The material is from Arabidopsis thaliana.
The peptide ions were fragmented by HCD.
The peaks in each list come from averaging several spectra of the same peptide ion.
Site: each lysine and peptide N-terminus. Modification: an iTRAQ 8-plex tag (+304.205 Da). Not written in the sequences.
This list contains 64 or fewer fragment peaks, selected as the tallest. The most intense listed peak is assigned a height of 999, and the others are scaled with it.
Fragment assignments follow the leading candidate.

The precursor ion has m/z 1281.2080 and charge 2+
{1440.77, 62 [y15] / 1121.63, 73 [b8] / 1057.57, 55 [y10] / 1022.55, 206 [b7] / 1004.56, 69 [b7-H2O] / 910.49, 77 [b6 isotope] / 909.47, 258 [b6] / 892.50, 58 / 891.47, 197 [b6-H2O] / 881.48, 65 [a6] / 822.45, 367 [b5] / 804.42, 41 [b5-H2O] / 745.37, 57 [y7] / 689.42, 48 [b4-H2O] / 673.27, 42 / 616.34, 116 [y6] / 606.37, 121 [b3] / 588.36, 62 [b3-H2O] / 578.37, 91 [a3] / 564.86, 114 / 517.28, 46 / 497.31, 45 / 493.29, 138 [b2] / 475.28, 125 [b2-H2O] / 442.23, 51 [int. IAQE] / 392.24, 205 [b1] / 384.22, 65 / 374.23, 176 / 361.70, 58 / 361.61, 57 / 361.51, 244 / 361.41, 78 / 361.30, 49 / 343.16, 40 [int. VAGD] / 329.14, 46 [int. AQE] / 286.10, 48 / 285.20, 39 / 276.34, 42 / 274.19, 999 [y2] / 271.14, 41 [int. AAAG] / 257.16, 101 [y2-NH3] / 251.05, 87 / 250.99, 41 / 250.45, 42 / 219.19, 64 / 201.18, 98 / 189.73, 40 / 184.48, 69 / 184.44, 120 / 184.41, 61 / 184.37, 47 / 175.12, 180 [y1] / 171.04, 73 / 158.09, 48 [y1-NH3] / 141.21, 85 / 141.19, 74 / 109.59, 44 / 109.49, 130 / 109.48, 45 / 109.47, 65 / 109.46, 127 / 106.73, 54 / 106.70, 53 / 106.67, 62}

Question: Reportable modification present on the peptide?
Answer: No reportable modification.

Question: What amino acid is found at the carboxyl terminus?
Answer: Arginine (R).

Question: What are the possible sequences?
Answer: STLTDSLVAAAGIIAQEVAGDVR (secure)

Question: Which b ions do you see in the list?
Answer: b1, b2, b3, b5, b6, b7 and b8.

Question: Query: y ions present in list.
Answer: y1, y2, y6, y7, y10 and y15.